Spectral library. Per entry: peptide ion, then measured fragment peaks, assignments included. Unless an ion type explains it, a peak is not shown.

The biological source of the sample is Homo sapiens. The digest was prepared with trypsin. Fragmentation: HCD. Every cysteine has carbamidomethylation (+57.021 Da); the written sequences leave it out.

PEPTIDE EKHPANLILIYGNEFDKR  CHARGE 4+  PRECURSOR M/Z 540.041
110.071,13 H immonium;
120.081,35 F immonium;
136.076,51 Y immonium;
175.119,32 y1;
199.180,54 internal LI-CO;
227.175,29 internal LI;
303.213,100 y2;
386.708,22 b7-H2O++;
418.239,19 y3;
433.212,16 y7++;
452.255,12 b8++;
514.742,80 y8++;
565.306,26 y4;
571.282,21 y9++;
627.825,24 y10++;
660.316,15 b6-NH3;
694.346,13 y5;
772.407,25 b7-H2O;
790.417,25 b7;
865.418,36 y7;
1028.479,53 y8
Assignment confidence: very strong

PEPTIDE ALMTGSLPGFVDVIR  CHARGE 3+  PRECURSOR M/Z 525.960
104.054,22 M immonium;
120.081,100 F immonium;
155.082,20 internal PG;
157.134,57 a2;
158.093,7 y1-NH3;
159.077,4 internal TG;
173.130,12 internal SL-CO;
175.119,38 y1;
183.113,4 internal SL-H2O;
185.129,29 b2;
201.124,13 internal SL;
215.104,4 internal VD;
228.099,10 internal TGS-H2O;
233.096,9 internal MT;
246.109,7 internal TGS;
271.178,11 y2-NH3;
288.203,13 y2;
302.152,10 internal PGF;
387.273,28 y3;
451.760,51 y8++;
502.300,61 y4;
543.261,7 b6-H2O;
601.370,37 y5;
656.346,7 b7-H2O;
748.436,16 y6;
805.459,48 y7;
902.511,68 y8
Assignment confidence: very strong

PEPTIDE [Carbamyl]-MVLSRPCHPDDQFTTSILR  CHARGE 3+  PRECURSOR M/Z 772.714
175.053,58 b1;
175.119,23 y1;
274.122,32 b2;
512.748,23 b8++;
589.368,12 y5;
618.776,23 b10++;
630.336,12 b5;
646.826,100 y11++;
690.413,38 y6;
740.327,12 b12++;
766.710,22 prec-H2O+++;
767.049,45 prec-H2O+++ M+1;
837.487,29 y7;
843.892,11 y14++;
887.420,12 b7;
1022.003,57 y17++;
1024.480,92 b8;
1071.547,12 y18++;
1072.040,29 y18++ M+1;
1292.640,40 y11
Assignment confidence: very strong

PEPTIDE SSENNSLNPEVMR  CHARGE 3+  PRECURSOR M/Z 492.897
147.076,9 a2;
173.127,4 internal SL-CO;
175.071,8 b2;
175.118,22 y1;
201.123,16 internal SL;
227.101,6 internal PE;
306.160,4 y2;
307.162,5 y5-H2O++;
316.164,42 y5++;
405.227,26 y3;
514.186,4 b5-H2O;
516.259,8 y4-H2O;
532.196,7 b5;
534.271,15 y4;
601.222,6 b6-H2O;
602.207,8 b6-NH3;
613.313,5 y5-H2O;
619.231,17 b6;
631.322,100 y5;
745.364,46 y6
Assignment confidence: very strong

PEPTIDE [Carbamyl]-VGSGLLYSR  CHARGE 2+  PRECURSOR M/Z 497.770
72.082,48 V immonium;
86.097,100 L/I immonium;
115.087,86 a1;
136.076,5 Y immonium;
143.082,51 b1;
175.120,9 y1;
200.103,18 b2;
262.151,10 y2;
326.146,15 b4-H2O;
344.156,10 b4;
389.217,7 y7-H2O++;
417.727,6 y8-H2O++;
425.214,30 y3;
457.241,5 b5;
538.298,37 y4;
651.381,12 y5;
708.403,28 y6;
795.436,14 y7;
834.446,10 y8-H2O;
852.457,79 y8
Assignment confidence: very strong